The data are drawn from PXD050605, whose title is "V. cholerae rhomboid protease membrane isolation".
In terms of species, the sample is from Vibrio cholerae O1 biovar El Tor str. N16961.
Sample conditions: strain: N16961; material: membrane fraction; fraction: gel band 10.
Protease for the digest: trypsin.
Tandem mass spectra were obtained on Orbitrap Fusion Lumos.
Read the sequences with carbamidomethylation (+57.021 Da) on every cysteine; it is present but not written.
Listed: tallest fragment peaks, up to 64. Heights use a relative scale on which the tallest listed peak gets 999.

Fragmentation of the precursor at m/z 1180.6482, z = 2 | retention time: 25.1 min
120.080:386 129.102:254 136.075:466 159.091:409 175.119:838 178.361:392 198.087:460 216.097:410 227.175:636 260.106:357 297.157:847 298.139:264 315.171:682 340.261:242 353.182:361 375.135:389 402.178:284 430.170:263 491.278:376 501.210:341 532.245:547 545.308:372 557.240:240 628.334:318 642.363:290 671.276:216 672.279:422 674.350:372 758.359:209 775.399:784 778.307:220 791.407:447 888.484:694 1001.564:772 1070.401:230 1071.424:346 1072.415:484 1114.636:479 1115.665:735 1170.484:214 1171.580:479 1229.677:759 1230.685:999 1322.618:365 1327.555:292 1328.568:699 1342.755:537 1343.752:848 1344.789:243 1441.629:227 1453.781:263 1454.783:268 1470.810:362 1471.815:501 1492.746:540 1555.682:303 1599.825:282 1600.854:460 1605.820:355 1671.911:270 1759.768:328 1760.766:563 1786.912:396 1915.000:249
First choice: LLIMGGGIIGLEMATVYHSLGSK
Chance of being right: 0.90
Modifications: none
Chemical formula: C106H178N26O30S2
Explained intensity: 21%
Backbone bonds with an ion: 11 of 22
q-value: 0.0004
Taxon: Vibrio cholerae
Neutral mass: 2359.282 Da
Stretches of unproven order: M4-G6, G10-L11, E12-T15, S19-K23
Peak identities: 491.278 y5; 628.334 y6; 791.407 y7; 1322.618 y12; 1492.746 y14; 1605.820 y15; 888.484 y17^2+; 227.175 b2; 340.261 b3; 642.363 b7; 1470.810 b15; 129.102 y1-18; 136.075 Y immonium; 1471.815 b15 isotope
Probably mixed in: ADGWAVGFNLGTVYEMDENNR (2+, m/z 1179.52): 175.119 y1; 430.170 b4; 501.210 b5; 532.245 y4; 1327.555 y11